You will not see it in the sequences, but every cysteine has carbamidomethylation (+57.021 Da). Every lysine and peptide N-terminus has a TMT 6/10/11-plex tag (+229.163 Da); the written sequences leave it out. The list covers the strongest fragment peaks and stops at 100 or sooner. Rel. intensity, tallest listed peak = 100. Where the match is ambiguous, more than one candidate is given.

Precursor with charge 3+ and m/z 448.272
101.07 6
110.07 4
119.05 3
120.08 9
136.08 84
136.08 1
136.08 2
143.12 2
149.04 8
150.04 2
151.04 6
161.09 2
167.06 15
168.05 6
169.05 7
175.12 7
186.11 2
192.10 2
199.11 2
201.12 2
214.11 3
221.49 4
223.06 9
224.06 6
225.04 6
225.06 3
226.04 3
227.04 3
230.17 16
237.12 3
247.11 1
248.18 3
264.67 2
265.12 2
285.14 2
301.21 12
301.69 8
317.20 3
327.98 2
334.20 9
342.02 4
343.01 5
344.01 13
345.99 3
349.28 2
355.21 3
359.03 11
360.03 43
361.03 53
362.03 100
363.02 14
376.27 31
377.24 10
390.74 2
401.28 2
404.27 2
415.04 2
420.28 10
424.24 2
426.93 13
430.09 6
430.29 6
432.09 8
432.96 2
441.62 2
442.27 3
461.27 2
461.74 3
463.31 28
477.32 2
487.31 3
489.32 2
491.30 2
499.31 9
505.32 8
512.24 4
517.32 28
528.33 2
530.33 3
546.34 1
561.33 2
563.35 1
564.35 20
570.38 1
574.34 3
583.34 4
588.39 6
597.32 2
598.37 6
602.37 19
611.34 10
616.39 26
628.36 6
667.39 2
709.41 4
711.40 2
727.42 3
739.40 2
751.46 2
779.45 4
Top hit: SLSVYTSK [0.99]
Modifications: only the fixed ones
Formula: C55[13C]8H105N11[15N]2O18
Cleavages seen: 7 of 7
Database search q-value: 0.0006
Protein: Phosphoribosylformylglycinamidine synthase subunit PurL (purL, A0ABX6NF98)
Precursor neutral mass: 1341.794 Da
Order not shown by the fragments: none
Labelled peaks: 376.27 (y1), 463.31 (y2), 564.35 (y3), 727.42 (y4), 317.20 (b1), 430.29 (b2), 517.32 (b3), 616.39 (b4), 779.45 (b5), 546.34 (y3-18), 709.41 (y4-18), 355.21 (y4-18(2+)), 499.31 (b3-18), 598.37 (b4-18), 489.32 (a3), 588.39 (a4), 751.46 (a5), 442.27 (p-18(3+)), 136.08 (immonium Y), 230.17 (tag ion)

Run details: The analysed material came from Oceanidesulfovibrio marinus. Recorded for this sample: run type: fraction series; strain: CS1; material: cells. Protease: trypsin. Fragmentation: HCD; instrument: Q Exactive Plus.